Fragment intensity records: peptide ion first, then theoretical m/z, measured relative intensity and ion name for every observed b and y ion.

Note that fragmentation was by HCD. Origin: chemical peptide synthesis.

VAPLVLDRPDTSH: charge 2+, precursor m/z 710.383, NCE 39
156.077	100	y1
171.113	14	b2
243.109	16	y2
268.166	15	b3
344.156	10	y3
356.672	1	y6^2+
381.250	8	b4
459.183	2	y4
470.728	2	y8^2+
480.318	2	b5
520.262	7	y9^2+
556.236	13	y5
576.804	5	y10^2+
625.330	15	y11^2+
660.849	2	y12^2+
712.337	20	y6
827.364	18	y7
940.448	41	y8
1039.517	42	y9
1076.610	7	b10
1152.601	21	y10
1249.654	11	y11

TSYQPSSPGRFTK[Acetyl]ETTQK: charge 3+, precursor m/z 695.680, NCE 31
147.113	2	y1
189.087	4	b2
275.171	2	y2
352.150	2	b3
376.219	2	y3
477.267	3	y4
480.209	2	b4
606.309	2	y5
667.857	7	y11^2+
711.373	5	y12^2+
754.889	6	y13^2+
776.415	1	y6
803.415	100	y14^2+
867.444	5	y15^2+
948.976	6	y16^2+
992.492	2	y17^2+
1334.706	1	y11

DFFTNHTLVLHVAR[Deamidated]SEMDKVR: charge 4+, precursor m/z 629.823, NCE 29
175.119	12	y1
201.645	7	y3^2+
263.103	100	b2
324.679	15	y5^2+
402.282	13	y3
432.716	47	y7^2+
443.563	12	y11^3+
517.309	37	y4
538.264	9	b9^2+
546.777	14	y9^2+
596.311	30	y10^2+
631.344	14	y16^3+
648.350	40	y5
664.841	43	y11^2+
669.358	16	y17^3+
703.041	58	y18^3+
712.870	15	b12^2+
748.388	10	b13^2+
752.064	96	y19^3+
864.424	60	y7
1075.521	36	b9
1188.605	12	b10